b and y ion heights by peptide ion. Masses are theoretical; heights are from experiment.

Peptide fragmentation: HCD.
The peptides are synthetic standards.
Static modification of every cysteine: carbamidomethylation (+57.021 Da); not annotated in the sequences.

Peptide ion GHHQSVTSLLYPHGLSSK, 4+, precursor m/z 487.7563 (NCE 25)
<pre>
147.1128	3 = y1
161.0921	2 = y3 2+
195.0876	2 = b2
230.6062	8 = b4 2+
234.1448	2 = y2
274.1222	39 = b5 2+
321.1768	2 = y3
323.6564	48 = b6 2+
332.1466	8 = b3
354.1893	4 = b10 3+
363.2007	36 = y7 2+
372.2133	2 = y10 3+
374.1803	32 = b7 2+
417.6963	12 = b8 2+
434.9066	24 = y12 3+
444.7323	28 = y8 2+
474.2383	20 = b9 2+
491.2824	14 = y5
501.2744	40 = y9 2+
530.7803	8 = b10 2+
547.2372	26 = b5
557.8164	39 = y10 2+
585.3126	4 = y16 3+
601.3324	66 = y11 2+
612.3120	3 = b11 2+
646.3056	14 = b6
651.8563	100 = y12 2+
725.3940	99 = y7
888.4574	41 = y8
1001.5414	19 = y9
</pre>

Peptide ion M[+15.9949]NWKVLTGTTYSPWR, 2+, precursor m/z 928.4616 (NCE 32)
<pre>
175.1190	29 = y1
262.0856	38 = b2
448.1649	40 = b3
458.2510	12 = y3
545.2831	11 = y4
675.3283	20 = b5
788.4124	5 = b6
910.4418	23 = y7
967.4632	51 = y8
1068.5109	68 = y9
1181.5950	100 = y10
1280.6633	85 = y11
1408.7583	30 = y12
1594.8376	7 = y13
</pre>

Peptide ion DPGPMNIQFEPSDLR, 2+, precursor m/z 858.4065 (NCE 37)
<pre>
175.1190	21 = y1
213.0870	15 = b2
288.2030	100 = y2
587.3148	51 = y5
675.3295	10 = y11 2+
863.4258	29 = y7
991.4843	39 = y8
1104.5684	18 = y9
1218.6113	17 = y10
1503.7261	17 = y13
</pre>

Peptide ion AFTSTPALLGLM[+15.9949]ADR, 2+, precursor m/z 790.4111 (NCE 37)
<pre>
175.1190	61 = y1
219.1128	100 = b2
290.1459	10 = y2
320.1605	44 = b3
361.1830	17 = y3
508.2184	11 = y4
536.7946	8 = y10 2+
621.3025	8 = y5
678.3239	53 = y6
791.4080	41 = y7
904.4921	19 = y8
975.5292	15 = y9
1072.5819	93 = y10
1173.6296	4 = y11
1260.6616	7 = y12
1361.7094	6 = y13
</pre>

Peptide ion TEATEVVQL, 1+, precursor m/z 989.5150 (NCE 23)
<pre>
231.0975	1 = b2
260.1605	7 = y2
302.1347	4 = b3
359.2289	8 = y3
403.1823	6 = b4
458.2973	10 = y4
532.2249	24 = b5
587.3399	4 = y5
631.2933	100 = b6
688.3876	4 = y6
730.3618	87 = b7
759.4247	3 = y7
858.4203	45 = b8
</pre>

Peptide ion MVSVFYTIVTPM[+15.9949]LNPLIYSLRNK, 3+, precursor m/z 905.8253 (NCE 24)
<pre>
231.1162	50 = b2
318.1482	48 = b3
417.2166	31 = b4
564.2850	19 = b5
617.3729	10 = y5
780.4363	26 = y6
787.9398	100 = y13 2+
838.4636	81 = y14 2+
887.9979	99 = y15 2+
944.5399	43 = y16 2+
995.0637	94 = y17 2+
1076.5953	70 = y18 2+
1103.6571	16 = y9
1150.1296	63 = y19 2+
1199.6638	11 = y20 2+
1243.1798	27 = y21 2+
1574.8723	18 = y13
</pre>

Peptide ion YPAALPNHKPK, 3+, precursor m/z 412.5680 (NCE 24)
<pre>
147.1128	9 = y1
244.1656	15 = y2
261.1234	9 = b2
360.7112	15 = y6 2+
417.2532	6 = y7 2+
452.7718	15 = y8 2+
488.2903	64 = y9 2+
516.2817	7 = b5
536.8167	100 = y10 2+
720.4152	29 = y6
904.5363	4 = y8
</pre>

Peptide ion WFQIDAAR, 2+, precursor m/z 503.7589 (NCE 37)
<pre>
175.1190	37 = y1
246.1561	8 = y2
317.1932	84 = y3
334.1550	14 = b2
432.2201	45 = y4
462.2136	3 = b3
545.3042	60 = y5
673.3628	100 = y6
820.4312	78 = y7
</pre>

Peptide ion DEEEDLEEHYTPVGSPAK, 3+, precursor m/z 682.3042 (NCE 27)
<pre>
147.1128	3 = y1
245.0768	56 = b2
315.2027	9 = y3
328.1923	13 = y7 2+
374.1194	15 = b3
402.2347	1 = y4
459.2562	6 = y5
503.1620	3 = b4
528.7773	4 = y10 2+
558.3246	2 = y6
593.2986	6 = y11 2+
618.1890	2 = b5
655.3774	30 = y7
657.8199	14 = y12 2+
695.7677	2 = b11 2+
714.3619	19 = y13 2+
731.2730	1 = b6
756.4250	8 = y8
771.8754	37 = y14 2+
836.3967	57 = y15 2+
900.9180	100 = y16 2+
919.4883	7 = y9
965.4393	1 = y17 2+
1056.5472	4 = y10
1126.4171	1 = b9
1185.5898	3 = y11
1289.4805	1 = b10
1314.6324	1 = y12
1390.5281	1 = b11
</pre>

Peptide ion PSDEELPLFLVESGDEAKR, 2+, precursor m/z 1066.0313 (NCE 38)
<pre>
175.1190	36 = y1
185.0921	12 = b2
300.1190	40 = b3
374.2510	18 = y3
429.1616	34 = b4
503.2936	35 = y4
558.2042	39 = b5
671.2883	12 = b6
762.3741	24 = y7
891.4166	16 = y8
990.4850	18 = y9
1103.5691	22 = y10
1250.6376	18 = y11
1363.7216	16 = y12
1460.7744	100 = y13
</pre>

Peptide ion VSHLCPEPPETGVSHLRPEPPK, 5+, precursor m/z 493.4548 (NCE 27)
<pre>
147.1128	5 = y1
171.1128	1 = y3 2+
244.1656	3 = y2
299.1443	2 = b5 2+
324.1666	5 = b3
341.2183	13 = y3
347.6707	8 = b6 2+
412.1920	13 = b7 2+
437.2507	6 = b4
515.2791	28 = y14 3+
530.7985	4 = y9 2+
547.6300	100 = y15 3+
597.2814	26 = b5
608.8435	5 = y11 2+
659.3673	15 = y12 2+
723.8886	6 = y13 2+
772.4150	13 = y14 2+
820.9414	4 = y15 2+
823.3767	10 = b7
</pre>

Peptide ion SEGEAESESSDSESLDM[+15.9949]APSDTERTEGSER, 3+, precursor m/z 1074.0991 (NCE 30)
<pre>
175.1190	9 = y1
217.0819	51 = b2
274.1034	32 = b3
304.1616	2 = y2
403.1460	31 = b4
417.7068	2 = y7 2+
448.2150	13 = y4
474.1831	19 = b5
482.2281	3 = y8 2+
532.7520	15 = y9 2+
590.2654	3 = y10 2+
603.2256	20 = b6
633.7815	7 = y11 2+
678.3053	3 = y6
682.3079	80 = y12 2+
690.2577	10 = b7
717.8264	29 = y13 2+
791.3441	47 = y14 2+
819.3003	8 = b8
834.4064	3 = y7
848.8576	33 = y15 2+
905.3996	13 = y16 2+
948.9156	33 = y17 2+
1013.4370	12 = y18 2+
1056.9529	46 = y19 2+
1064.4967	15 = y9
1108.3912	4 = b11
1114.4664	20 = y20 2+
1157.9824	35 = y21 2+
1201.4984	86 = y22 2+
1266.0198	42 = y23 2+
1309.5358	100 = y24 2+
1374.0570	46 = y25 2+
1409.5756	48 = y26 2+
1502.6077	13 = y28 2+
1581.6809	3 = y14
</pre>

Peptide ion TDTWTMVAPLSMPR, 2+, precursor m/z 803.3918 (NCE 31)
<pre>
217.0819	26 = b2
272.1717	16 = y2
318.1296	24 = b3
403.2122	7 = y3
490.2442	8 = y4
504.2089	5 = b4
603.3283	3 = y5
605.2566	5 = b5
700.3810	96 = y6
736.2971	3 = b6
771.4182	100 = y7
835.3655	2 = b7
870.4866	72 = y8
906.4026	1 = b8
1001.5271	55 = y9
1102.5747	59 = y10
1288.6541	7 = y11
1389.7018	2 = y12
</pre>

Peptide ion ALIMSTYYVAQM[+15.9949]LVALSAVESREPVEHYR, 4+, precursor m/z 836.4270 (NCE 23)
<pre>
175.1190	2 = y1
185.1284	5 = b2
298.2125	6 = b3
429.2530	1 = b4
516.2850	1 = b5
651.3153	1 = y10 2+
700.8495	5 = y11 2+
701.3615	3 = y18 3+
736.3680	2 = y12 2+
767.7267	1 = y20 3+
779.8840	4 = y13 2+
780.3961	6 = b7
800.4050	1 = y6
800.7495	1 = y21 3+
836.4261	100 = y14 2+
855.1039	2 = y22 3+
871.9446	12 = y15 2+
909.4584	2 = y23 3+
921.4789	8 = y16 2+
943.4594	2 = b8
972.1516	1 = y25 3+
978.0209	4 = y17 2+
1015.8318	2 = y26 3+
1042.5278	1 = b9
1051.5386	3 = y18 2+
1053.5265	1 = y27 3+
1113.5649	1 = b10
1115.5679	3 = y19 2+
1151.0864	6 = y20 2+
1200.6206	3 = y21 2+
1282.1523	2 = y22 2+
</pre>